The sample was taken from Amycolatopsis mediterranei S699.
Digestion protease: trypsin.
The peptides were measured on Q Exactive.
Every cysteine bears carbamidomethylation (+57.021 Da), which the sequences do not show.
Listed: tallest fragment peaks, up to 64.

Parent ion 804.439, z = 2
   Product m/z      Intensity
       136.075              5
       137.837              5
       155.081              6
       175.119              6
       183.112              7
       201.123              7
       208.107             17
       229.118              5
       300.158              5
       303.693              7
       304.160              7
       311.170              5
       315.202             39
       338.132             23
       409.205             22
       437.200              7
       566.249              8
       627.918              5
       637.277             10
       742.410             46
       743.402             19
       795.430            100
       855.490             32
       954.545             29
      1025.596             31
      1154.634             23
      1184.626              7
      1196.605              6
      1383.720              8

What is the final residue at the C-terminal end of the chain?
R (arginine).

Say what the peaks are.
p-H2O++	795.43
y6	742.41
y7	855.49
y9	1025.60
y8	954.55
y10	1154.63
b3-NH3	338.13
b2-H2O	208.11
b6-NH3	637.28
b5-NH3	566.25
b4-NH3	437.20
int. EV-CO	201.12
y2	304.16
y1	175.12
int. EV	229.12

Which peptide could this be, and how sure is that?
QPEVEAVLPVIEER - 99%